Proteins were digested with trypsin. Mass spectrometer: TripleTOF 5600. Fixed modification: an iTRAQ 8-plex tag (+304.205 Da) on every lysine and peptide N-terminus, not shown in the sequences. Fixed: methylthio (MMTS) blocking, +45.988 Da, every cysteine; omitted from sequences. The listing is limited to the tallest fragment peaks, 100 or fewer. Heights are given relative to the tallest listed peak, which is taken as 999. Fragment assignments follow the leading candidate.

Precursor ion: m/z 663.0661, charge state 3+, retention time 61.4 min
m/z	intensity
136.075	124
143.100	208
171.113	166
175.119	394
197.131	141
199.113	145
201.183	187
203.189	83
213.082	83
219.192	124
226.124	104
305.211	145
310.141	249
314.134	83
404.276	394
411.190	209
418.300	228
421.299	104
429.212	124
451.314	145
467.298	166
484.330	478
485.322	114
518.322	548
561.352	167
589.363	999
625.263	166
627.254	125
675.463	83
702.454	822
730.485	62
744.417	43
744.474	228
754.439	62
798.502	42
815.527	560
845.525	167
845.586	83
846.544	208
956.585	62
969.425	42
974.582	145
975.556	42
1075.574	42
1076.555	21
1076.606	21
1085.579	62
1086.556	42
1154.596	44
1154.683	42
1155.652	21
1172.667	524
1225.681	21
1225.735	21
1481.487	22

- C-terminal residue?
  The residue is arginine (R).

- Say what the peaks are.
  m/z 175.119: y1
m/z 484.330: y4
m/z 744.474: y6
m/z 845.525: y7
m/z 974.582: y8
m/z 1172.667: y10
m/z 404.276: b1
m/z 518.322: b2
m/z 589.363: b3
m/z 702.454: b4
m/z 815.527: b5
m/z 467.298: y4-NH3
m/z 1155.652: y10-NH3
m/z 798.502: b5-NH3
m/z 305.211: whole tag

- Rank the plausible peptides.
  {"VNALLPTETFIPVIR": "99%"}

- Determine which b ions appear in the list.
  b1, b2, b3, b4 and b5.